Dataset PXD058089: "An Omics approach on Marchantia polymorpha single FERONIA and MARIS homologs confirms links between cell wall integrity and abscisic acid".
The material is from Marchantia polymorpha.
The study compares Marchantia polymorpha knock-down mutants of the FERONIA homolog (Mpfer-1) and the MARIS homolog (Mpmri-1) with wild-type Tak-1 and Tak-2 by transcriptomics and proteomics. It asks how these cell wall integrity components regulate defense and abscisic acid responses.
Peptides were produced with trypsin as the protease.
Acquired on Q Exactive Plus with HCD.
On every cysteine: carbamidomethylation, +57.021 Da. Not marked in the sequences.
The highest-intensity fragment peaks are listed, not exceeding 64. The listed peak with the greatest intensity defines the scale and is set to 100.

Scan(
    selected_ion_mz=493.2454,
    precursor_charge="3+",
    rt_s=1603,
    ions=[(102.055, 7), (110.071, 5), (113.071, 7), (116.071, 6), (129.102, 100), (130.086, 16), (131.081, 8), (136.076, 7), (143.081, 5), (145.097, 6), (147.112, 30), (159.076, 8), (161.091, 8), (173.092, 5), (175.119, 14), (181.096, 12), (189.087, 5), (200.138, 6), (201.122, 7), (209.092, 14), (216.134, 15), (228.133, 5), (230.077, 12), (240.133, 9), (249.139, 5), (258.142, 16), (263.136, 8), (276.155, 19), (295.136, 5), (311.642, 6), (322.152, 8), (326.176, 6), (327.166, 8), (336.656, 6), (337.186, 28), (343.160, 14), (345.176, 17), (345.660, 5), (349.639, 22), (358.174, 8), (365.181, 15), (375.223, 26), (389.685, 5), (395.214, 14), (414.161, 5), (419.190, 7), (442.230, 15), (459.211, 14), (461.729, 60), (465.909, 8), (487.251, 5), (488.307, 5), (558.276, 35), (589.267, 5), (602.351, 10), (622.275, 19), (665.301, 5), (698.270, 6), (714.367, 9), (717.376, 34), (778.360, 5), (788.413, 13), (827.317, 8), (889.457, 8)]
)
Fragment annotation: 147.112: y1 | 276.155: y2 | 375.223: y3 | 488.307: y4 | 602.351: y5 | 717.376: y6 | 788.413: y7 | 889.457: y8 | 216.134: b2 | 345.176: b3 | 173.092: b3++ | 442.230: b4 | 589.267: b5 | 295.136: b5++ | 345.660: b6++ | 129.102: y1-H2O | 130.086: y1-NH3 | 258.142: y2-H2O | 558.276: y10-H2O++ | 327.166: b3-H2O | 336.656: b6-H2O++ | 343.160: int DNI | 102.055: imm. E
Candidates:
1) SKEPM(+15.99)TADNIVEK | 99%
Modifications: oxidation on M5 | Chemical formula: C61H104N16O24S | Explained intensity: 50%